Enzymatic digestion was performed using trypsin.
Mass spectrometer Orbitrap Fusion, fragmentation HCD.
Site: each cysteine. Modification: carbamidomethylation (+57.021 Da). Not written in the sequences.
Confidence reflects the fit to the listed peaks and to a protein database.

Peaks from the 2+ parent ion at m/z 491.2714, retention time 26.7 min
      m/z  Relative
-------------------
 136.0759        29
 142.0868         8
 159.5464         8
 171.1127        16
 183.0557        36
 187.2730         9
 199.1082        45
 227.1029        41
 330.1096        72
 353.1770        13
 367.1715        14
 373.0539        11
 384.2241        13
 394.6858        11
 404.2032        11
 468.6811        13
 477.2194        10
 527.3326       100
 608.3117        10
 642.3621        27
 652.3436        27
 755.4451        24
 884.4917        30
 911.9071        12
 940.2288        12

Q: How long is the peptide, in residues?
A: Number of residues: 9.

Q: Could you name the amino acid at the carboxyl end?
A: R, arginine.

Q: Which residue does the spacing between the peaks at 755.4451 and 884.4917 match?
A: The separation is 129.0466, consistent with glutamate (E) at residue mass 129.0426.

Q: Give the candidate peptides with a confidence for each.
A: PEIDPALAR [99%]

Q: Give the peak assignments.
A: y5 at 527.3326, y6 +D at 642.3621, y7 +I at 755.4451, y8 +E at 884.4917, b2 +PE at 227.1029, a2 at 199.1082

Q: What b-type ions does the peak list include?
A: b2.

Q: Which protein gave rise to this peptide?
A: NAD-dependent malic enzyme (FEAC_08740, A0A0D8FVY8), residues 364 to 372.

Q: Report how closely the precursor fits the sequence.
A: The theoretical m/z is 491.2718, which gives an error of -0.9 ppm.